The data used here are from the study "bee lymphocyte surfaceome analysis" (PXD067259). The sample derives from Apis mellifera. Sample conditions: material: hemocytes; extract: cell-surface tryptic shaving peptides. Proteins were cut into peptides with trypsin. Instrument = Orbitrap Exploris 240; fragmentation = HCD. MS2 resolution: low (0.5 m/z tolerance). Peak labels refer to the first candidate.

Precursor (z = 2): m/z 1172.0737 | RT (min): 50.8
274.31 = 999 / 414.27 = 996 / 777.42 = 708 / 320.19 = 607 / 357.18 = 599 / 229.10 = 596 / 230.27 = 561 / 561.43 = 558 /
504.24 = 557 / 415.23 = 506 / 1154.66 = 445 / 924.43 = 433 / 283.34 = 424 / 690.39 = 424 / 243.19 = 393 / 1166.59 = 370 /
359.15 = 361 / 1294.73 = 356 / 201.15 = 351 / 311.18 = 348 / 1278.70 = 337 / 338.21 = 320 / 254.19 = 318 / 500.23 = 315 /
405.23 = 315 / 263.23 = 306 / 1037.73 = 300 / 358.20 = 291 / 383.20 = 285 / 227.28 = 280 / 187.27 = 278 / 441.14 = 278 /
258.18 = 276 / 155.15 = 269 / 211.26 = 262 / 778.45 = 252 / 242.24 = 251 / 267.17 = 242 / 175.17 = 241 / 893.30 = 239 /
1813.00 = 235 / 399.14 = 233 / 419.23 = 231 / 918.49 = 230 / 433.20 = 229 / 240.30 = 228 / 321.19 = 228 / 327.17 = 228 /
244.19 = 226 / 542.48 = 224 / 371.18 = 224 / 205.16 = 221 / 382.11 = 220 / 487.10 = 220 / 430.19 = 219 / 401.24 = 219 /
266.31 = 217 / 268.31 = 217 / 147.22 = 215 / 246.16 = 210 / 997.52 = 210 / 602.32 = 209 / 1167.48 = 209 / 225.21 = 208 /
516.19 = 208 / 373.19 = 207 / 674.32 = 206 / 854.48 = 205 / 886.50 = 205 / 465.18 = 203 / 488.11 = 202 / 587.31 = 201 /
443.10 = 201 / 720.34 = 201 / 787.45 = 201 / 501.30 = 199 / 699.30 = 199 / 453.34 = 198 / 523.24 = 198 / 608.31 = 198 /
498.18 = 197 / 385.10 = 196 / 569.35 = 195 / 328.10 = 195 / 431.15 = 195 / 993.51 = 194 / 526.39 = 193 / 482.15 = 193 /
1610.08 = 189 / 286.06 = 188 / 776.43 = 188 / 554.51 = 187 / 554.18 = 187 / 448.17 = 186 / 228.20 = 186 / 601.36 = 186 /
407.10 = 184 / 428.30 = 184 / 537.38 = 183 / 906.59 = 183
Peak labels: 147.22 is y1, 201.15 is a2, 229.10 is b2, 242.24 is y2-H2O, 243.19 is y2-NH3, 357.18 is y3, 405.23 is a4, 414.27 is y4, 433.20 is b4, 504.24 is a5, 561.43 is y5, 601.36 is b6-H2O, 690.39 is y6, 777.42 is y7, 778.45 is y7 isotope, 906.59 is y16 2+, 924.43 is y8, 1037.73 is y9, 1166.59 is y10, 1167.48 is y10 isotope, 1294.73 is y11
Putative peptide: LDFGVSDSDIQELFSEFGPLK, confident
Monoisotopic mass: 2342.1318 Da; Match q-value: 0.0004; Organism: Apis mellifera; Order not fixed by the main ion series: L1-D2, F3-G4, S6-I10, P19-L20